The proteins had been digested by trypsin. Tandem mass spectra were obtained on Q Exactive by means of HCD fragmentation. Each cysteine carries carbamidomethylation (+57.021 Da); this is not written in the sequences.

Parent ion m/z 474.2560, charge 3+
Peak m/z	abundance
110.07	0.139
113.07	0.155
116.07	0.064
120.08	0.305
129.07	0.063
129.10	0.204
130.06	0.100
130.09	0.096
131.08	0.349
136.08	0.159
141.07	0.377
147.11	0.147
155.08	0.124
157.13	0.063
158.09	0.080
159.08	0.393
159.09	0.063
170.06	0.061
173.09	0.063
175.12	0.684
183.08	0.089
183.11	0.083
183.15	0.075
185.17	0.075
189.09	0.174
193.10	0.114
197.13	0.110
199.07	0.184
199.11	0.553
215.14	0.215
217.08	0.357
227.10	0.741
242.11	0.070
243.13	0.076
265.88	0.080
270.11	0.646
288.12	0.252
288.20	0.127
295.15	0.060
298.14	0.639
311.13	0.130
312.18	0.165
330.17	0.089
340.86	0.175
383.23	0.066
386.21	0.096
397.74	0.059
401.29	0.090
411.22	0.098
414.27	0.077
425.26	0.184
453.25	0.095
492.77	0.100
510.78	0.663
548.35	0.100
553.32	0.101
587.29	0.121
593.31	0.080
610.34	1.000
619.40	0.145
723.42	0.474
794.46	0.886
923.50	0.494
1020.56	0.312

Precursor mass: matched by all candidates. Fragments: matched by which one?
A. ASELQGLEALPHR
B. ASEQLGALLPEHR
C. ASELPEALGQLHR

ASELPEALGQLHR, labeled C. Looking at matched b and y ions, we get 6 for A, 4 for B and 13 for C.

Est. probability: 99%
Matched peaks:
610.34,y5
794.46,y7
227.10,internal PE
175.12,y1
510.78,y9^2
270.11,b3-H2O
298.14,internal PEA
199.11,internal PE-CO
923.50,y8
723.42,y6
159.08,b2
141.07,b2-H2O
217.08,internal SE
131.08,a2
1020.56,y9
288.12,b3
215.14,internal EL-CO
425.26,y3
199.07,internal SE-H2O
189.09,internal SE-CO
312.18,y2
110.07,Imm-H
553.32,y4
411.22,internal LPEA
453.25,y8-H2O^2
330.17,internal SEL
593.31,y5-NH3
158.09,y1-NH3
243.13,internal EL
295.15,y2-NH3
397.74,y7^2